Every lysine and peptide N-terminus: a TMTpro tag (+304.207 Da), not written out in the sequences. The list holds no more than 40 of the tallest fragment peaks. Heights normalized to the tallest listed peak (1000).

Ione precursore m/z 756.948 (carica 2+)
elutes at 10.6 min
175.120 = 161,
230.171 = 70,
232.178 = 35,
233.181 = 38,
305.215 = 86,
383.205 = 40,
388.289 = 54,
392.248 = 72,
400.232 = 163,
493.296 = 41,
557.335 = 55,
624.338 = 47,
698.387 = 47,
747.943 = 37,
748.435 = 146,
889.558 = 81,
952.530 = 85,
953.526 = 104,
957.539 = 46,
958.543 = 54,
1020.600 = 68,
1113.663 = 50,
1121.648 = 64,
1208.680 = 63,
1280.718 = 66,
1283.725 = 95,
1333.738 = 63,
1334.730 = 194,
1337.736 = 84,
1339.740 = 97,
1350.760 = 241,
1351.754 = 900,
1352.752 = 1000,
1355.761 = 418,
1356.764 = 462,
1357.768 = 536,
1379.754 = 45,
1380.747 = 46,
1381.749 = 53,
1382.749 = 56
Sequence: STMGKPQR
Reliability: 99%
Elemental formula: C52[13C]14H115N15[15N]4O18S
Bond coverage: 5 of 7
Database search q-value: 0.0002
Protein match: Large ribosomal subunit protein uL1 (Rpl10a, P53026)
Location: 208-215
Protein's organism: Mus musculus
Neutral mass: 1511.881 Da
Residues the ladder does not order: G4-K5, P6-Q7
What each peak is: [(400.232, "y3"), (175.120, "y1"), (748.435, "parent-NH3²⁺"), (305.215, "intact tag"), (889.558, "y5"), (392.248, "b1"), (1020.600, "y6"), (1121.648, "y7"), (557.335, "b5²⁺"), (1113.663, "b5"), (624.338, "b3"), (493.296, "b2"), (383.205, "y3-NH3"), (747.943, "parent-H2O²⁺")]

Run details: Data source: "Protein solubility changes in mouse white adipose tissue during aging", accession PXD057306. The sample under study is from Mus musculus. Digestion enzyme: trypsin. Instrument: Q Exactive HF, HCD.